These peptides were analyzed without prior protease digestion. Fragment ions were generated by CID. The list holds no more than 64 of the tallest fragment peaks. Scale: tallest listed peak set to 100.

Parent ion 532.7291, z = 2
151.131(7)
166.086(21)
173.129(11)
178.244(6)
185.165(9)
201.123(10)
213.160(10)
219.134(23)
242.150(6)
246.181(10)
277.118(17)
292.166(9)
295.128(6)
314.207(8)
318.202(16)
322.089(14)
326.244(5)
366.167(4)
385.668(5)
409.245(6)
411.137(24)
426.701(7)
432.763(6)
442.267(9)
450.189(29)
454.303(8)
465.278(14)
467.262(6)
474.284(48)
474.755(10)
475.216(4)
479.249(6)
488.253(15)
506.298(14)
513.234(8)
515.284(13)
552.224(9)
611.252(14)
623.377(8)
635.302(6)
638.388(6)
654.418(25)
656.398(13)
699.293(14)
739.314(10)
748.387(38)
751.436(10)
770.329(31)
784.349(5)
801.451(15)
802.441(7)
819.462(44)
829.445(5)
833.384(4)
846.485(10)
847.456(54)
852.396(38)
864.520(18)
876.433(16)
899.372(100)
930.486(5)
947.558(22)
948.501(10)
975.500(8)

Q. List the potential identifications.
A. DPHAMFAEF (0.99)

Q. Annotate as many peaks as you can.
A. 166.086 y1, 277.118 y2-18, 295.128 y2, 366.167 y3, 385.668 b7(2+), 450.189 b8(2+), 475.216 y8(2+), 513.234 y4, 552.224 b5, 699.293 b6, 770.329 b7, 899.372 b8
Another precursor seems to contribute: SLLQTLYKV/2 at m/z 532.82, with 201.123 b2, 246.181 y2, 314.207 b3, 409.245 y3, 442.267 b4, 623.377 y5, 656.398 b6, 751.436 y6, 819.462 b7, 864.520 y7, 947.558 b8